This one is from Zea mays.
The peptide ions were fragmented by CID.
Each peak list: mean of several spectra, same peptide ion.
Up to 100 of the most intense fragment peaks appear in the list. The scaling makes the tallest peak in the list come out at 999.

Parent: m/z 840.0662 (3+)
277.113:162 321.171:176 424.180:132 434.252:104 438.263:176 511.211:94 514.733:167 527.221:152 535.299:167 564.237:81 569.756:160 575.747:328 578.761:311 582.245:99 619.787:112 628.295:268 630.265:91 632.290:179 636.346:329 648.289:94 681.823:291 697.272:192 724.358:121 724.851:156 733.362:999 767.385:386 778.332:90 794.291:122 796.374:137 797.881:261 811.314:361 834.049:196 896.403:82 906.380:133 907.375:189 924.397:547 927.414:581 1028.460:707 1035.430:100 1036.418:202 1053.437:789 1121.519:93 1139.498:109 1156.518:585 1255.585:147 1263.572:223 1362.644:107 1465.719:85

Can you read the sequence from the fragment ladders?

Precursor m/z 840.0662, charge 3+, neutral mass 2517.177 Da.

y series, C-terminal end first, starting from the mass of water plus a proton (19.018):
y? 321.171: +302.153 = a gap (residues unknown)
y? 434.252: +113.081 = L/I
y? 535.299: +101.047 = T
y? 636.346: +101.047 = T
y? 767.385: +131.039 = M
y? 927.414: +160.029 = a gap that may be C + G (this step gives no order)
y? 1028.460: +101.046 = T
y? 1156.518: +128.058 = Q
y? 1255.585: +99.067 = V
y? 1465.719: +210.134 = a gap that may be L/I + P (this step gives no order)
From the last y ion to the intact peptide (MH+): 1052.47 = a gap (residues unknown)

b series, N-terminal residue first, counted from a proton (1.007):
b2 277.113: +276.106 = a gap that may be E + F (this step gives no order)
b3 424.180: +147.067 = F
b4 511.211: +87.031 = S
b5 582.245: +71.034 = A
b6 697.272: +115.027 = D
b7 811.314: +114.042 = N
b8 924.397: +113.083 = L/I
b9 1053.437: +129.040 = E
b11 1263.572: +210.135 = a gap that may be L/I + P (this step gives no order)
b12 1362.644: +99.072 = V

Partial sequence: [276.106 Da]FSADNLE[210.135 Da]VQT[160.029 Da]MTTL[302.153 Da]. L = Leu or Ile.

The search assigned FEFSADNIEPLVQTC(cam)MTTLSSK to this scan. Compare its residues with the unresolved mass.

FE weighs 276.111, for the gap of 276.106.
PL weighs 210.137, for the gap of 210.135.
C(cam) weighs 160.031, for the gap of 160.029.
SSK weighs 302.159, for the gap of 302.153.
The peptide's calculated mass is 2517.177 Da.

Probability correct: 99%
Interpreted peaks: 277.11 (b2) | 321.17 (y3) | 424.18 (b3) | 434.25 (y4) | 438.26 (internal PLVQ) | 511.21 (b4) | 514.73 (y9 2+) | 535.30 (y5) | 564.24 (b5-H2O) | 569.76 (y10-H2O 2+) | 578.76 (y10 2+) | 582.25 (b5) | 619.79 (y11-NH3 2+) | 628.30 (y11 2+) | 636.35 (y6) | 697.27 (b6) | 724.36 (y13-H2O 2+) | 724.85 (y13-NH3 2+) | 733.36 (y13 2+) | 767.39 (y7) | 794.29 (b7-NH3) | 797.88 (y14 2+) | 811.31 (b7) | 834.05 (precursor-H2O 3+) | 896.40 (a8) | 906.38 (b8-H2O) | 907.38 (b8-NH3) | 924.40 (b8) | 927.41 (y8) | 1028.46 (y9) | 1035.43 (b9-H2O) | 1036.42 (b9-NH3) | 1053.44 (b9) | 1121.52 (y20 2+) | 1139.50 (y10-NH3) | 1156.52 (y10) | 1255.59 (y11) | 1263.57 (b11) | 1362.64 (b12) | 1465.72 (y13)